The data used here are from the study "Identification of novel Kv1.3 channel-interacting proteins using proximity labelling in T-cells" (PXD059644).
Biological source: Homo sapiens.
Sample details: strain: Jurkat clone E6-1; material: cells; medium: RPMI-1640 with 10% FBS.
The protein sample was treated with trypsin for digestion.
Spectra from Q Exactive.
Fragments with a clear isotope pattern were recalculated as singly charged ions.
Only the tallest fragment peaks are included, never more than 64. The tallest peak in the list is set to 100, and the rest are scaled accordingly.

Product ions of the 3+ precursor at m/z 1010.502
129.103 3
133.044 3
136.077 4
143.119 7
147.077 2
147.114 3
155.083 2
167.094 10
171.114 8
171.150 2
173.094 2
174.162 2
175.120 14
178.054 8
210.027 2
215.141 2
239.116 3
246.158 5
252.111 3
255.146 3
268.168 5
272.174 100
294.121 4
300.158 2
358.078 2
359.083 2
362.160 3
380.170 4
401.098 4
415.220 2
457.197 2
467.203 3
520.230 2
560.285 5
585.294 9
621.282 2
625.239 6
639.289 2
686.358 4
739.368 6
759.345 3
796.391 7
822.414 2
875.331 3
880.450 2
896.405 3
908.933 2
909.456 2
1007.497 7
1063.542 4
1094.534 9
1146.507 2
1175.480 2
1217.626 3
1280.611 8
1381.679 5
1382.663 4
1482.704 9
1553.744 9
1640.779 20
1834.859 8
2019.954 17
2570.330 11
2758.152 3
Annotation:
mz,ion
129.103,y1-H2O
133.044,imm. C(cam)
143.119,a2
147.114,y1
171.114,b2
268.168,internal PGL
300.158,b3
585.294,y5
686.358,y15++
739.368,y7
796.391,y8
1063.542,y11
1217.626,y13
2570.330,y27
Candidates:
#1 GLEC[Carbamidomethyl]PALQHRPSPASGPGPGPGLGPGPPDEK 0.90
PTMs: carbamidomethylation on C4; Calculated monoisotopic mass: 3028.4825 Da; Explained intensity: 18%; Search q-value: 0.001; Protein match: Rho GTPase-activating protein 30 (ARHGAP30, Q7Z6I6)